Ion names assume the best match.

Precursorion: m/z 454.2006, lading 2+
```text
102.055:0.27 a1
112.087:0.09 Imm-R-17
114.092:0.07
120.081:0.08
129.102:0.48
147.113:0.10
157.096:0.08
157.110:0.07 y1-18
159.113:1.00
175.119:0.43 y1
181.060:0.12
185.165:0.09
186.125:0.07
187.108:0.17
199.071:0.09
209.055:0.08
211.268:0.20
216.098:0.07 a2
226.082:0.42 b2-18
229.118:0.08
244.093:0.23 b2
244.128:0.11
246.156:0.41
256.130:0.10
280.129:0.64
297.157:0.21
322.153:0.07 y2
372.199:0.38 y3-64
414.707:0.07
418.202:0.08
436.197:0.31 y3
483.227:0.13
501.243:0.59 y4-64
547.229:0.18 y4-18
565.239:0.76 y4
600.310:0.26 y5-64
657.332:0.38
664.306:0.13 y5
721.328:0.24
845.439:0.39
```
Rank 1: ENVENM[Oxidation]R
Estimated probability: 0.99
Modifications: oxidation on M6
Calculated mass: 906.3865 Da
Bond coverage: 5 of 6
From protein: Chorismate synthase (aroC, P31104)
Position in protein: 378-384
Neutral mass: 906.387 Da

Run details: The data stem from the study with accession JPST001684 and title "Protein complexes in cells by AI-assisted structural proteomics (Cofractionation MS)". Source organism: Bacillus subtilis subsp. subtilis str. 168. The sample: strain: 168. Digestion was done with trypsin. The mass spectrometer was Q Exactive.